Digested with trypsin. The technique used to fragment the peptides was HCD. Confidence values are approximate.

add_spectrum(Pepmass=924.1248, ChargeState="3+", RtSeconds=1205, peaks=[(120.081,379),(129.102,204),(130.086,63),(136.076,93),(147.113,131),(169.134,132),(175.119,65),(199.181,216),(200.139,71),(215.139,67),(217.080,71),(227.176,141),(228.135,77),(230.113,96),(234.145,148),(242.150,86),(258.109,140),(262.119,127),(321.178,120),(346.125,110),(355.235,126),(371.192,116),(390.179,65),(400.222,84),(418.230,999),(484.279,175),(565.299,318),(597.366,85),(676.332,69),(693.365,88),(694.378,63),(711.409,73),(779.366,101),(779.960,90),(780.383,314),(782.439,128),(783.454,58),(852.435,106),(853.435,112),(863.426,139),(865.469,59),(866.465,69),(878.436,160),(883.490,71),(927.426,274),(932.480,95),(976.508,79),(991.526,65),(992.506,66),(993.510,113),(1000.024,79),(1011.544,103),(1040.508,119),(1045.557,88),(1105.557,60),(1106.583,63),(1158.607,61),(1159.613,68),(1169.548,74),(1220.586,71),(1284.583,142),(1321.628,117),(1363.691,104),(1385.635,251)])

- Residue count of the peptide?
  24 residues in total.

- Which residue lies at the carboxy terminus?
  K (lysine).

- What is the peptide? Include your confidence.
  {"LLQELNATQFNITDEIM(+15.99)SQFPSSK": 0.99}

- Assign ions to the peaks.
  418.230 y4
120.081 immonium F
565.299 y5
780.383 y7
927.426 y8
1385.635 y12
199.181 a2
129.102 y1-H2O
484.279 b4
234.145 y2
1284.583 y11
227.176 b2
258.109 int(QE)
863.426 y8-CH4SO
147.113 y1
782.439 b7
262.119 int(FN)
355.235 b3
321.178 y3
1040.508 y9
1321.628 y12-CH4SO
371.192 int(LQE)
346.125 int(TDE)
1011.544 b9
230.113 int(TQ)
693.365 y6
242.150 int(LQ)
597.366 b5
400.222 y4-H2O
976.508 y9-CH4SO
228.135 int(LN)
1169.548 y10
711.409 b6
200.139 int(LN-CO)
883.490 b8
1220.586 y11-CH4SO
866.465 b8-NH3
676.332 y6-NH3
1159.613 b10 M+1
215.139 int(IT)
390.179 int(QFN)
694.378 b6-NH3
130.086 y1-NH3
1158.607 b10
1105.557 y10-CH4SO
865.469 b8-H2O

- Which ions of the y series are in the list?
  y1, y2, y3, y4, y5, y6, y7, y8, y9, y10, y11 and y12.